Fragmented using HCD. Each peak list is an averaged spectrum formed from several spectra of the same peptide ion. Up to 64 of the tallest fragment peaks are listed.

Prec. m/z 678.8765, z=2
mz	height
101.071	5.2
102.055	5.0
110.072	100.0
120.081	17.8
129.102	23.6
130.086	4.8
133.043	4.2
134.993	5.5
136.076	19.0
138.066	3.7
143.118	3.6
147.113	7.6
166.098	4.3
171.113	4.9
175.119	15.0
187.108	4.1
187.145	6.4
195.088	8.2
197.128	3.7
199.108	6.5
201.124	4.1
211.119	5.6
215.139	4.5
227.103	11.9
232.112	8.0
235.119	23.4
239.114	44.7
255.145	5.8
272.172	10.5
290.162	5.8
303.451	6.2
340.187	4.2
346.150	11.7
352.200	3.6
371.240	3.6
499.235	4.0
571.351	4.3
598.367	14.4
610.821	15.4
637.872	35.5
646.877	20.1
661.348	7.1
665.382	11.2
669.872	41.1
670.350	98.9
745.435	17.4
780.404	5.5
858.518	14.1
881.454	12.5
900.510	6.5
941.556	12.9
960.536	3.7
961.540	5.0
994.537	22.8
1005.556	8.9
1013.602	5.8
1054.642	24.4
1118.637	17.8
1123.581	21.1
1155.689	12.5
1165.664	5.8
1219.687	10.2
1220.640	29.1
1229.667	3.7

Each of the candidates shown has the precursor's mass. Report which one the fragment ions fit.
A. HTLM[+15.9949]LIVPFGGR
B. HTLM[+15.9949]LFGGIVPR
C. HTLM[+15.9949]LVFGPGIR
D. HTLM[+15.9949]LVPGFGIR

Option B.

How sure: confident
Ion assignments: H immonium at 110.072; F immonium at 120.081; internal-GI-CO at 143.118; internal-GI at 171.113; y_1 at 175.119; internal-TL-CO at 187.145; internal-VP at 197.128; a_2 at 211.119; internal-TL at 215.139; b_2 at 239.114; y_2-NH3 at 255.145; y_2 at 272.172; b_3 at 352.200; y_3 at 371.240; b_4 at 499.235; y_6 at 598.367; parent-CH4SO 2+ at 646.877; parent-H2O 2+ at 669.872; y_7 at 745.435; y_8 at 858.518; y_9-CH4SO at 941.556; y_9 at 1005.556; y_10-CH4SO at 1054.642; y_10 at 1118.637; y_11-CH4SO at 1155.689; y_11 at 1219.687